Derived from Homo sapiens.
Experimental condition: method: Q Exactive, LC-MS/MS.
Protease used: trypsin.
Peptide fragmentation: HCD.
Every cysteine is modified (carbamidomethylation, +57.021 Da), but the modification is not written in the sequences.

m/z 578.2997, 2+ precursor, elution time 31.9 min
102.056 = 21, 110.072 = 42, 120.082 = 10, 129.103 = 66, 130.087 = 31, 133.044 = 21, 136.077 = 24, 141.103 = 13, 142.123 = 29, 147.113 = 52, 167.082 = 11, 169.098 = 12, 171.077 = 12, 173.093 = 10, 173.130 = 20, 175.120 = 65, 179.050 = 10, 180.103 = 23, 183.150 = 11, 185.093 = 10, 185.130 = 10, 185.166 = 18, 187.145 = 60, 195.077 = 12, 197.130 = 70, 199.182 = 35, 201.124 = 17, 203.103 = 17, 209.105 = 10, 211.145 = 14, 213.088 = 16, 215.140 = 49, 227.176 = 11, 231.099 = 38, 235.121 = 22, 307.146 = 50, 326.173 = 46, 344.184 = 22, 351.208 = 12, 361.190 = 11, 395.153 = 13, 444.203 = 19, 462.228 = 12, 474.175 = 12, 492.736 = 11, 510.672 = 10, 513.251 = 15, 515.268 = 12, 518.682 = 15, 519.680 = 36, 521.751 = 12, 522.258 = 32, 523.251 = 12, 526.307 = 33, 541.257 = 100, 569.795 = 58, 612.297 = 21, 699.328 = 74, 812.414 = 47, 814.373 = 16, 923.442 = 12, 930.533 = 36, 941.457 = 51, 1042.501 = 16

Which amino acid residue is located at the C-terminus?
Lysine, symbol K.

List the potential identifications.
ITQ(deam)LSAPHCK (0.99)

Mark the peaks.
147.113 -> y1; 307.146 -> y2; 444.203 -> y3; 541.257 -> y4; 612.297 -> y5; 699.328 -> y6; 812.414 -> y7; 941.457 -> y8; 1042.501 -> y9; 521.751 -> y9(2+); 215.140 -> b2; 344.184 -> b3; 129.103 -> y1-H2O; 130.087 -> y1-NH3; 523.251 -> y4-H2O; 923.442 -> y8-H2O; 462.228 -> y8-H2O(2+); 197.130 -> b2-H2O; 326.173 -> b3-H2O; 187.145 -> a2; 141.103 -> internal AP-CO; 169.098 -> internal AP; 173.130 -> internal LS-CO; 201.124 -> internal LS; 203.103 -> internal TQ(deam)-CO; 213.088 -> internal TQ(deam)-H2O; 231.099 -> internal TQ(deam); 235.121 -> internal PH; 395.153 -> internal PHC; 110.072 -> imm. H; 133.044 -> imm. C(cam)

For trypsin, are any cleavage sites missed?
Zero missed sites.